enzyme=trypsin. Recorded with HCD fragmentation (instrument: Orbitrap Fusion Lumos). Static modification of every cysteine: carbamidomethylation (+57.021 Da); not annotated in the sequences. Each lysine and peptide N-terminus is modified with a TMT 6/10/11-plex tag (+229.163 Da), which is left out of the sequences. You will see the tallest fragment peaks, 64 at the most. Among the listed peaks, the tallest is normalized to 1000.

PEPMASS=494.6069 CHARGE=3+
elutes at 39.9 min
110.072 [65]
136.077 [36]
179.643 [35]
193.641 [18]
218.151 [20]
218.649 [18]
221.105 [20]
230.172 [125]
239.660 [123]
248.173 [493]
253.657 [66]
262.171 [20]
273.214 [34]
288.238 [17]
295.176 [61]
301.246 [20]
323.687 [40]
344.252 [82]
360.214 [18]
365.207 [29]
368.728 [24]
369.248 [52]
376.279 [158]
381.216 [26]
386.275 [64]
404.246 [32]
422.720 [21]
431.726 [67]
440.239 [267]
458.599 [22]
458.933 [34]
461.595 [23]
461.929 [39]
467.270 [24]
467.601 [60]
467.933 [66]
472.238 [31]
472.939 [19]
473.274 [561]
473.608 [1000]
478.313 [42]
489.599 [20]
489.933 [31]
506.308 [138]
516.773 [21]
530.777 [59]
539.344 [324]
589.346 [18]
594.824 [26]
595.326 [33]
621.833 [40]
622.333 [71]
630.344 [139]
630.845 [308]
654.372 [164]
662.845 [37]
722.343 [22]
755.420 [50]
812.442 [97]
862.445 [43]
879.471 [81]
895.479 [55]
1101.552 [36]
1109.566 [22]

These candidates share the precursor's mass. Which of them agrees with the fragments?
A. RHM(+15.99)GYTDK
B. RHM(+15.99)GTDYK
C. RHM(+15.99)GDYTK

It's B: RHM(+15.99)GTDYK. b and y ions matched to peaks: 6 for A, 9 for B and 6 for C.

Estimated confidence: 0.99
Explained peaks:
precursor-CH4SO^3: 473.27
y2: 539.34
y3: 654.37
y1: 376.28
b2-NH3: 506.31
tag ion: 230.17
y5: 812.44
b6-CH4SO: 879.47
b2-NH3^2: 253.66
immonium H: 110.07
b1: 386.28
y6-CH4SO: 895.48
y4: 755.42
immonium Y: 136.08
b6^2: 472.24
b2^2: 262.17
b1^2: 193.64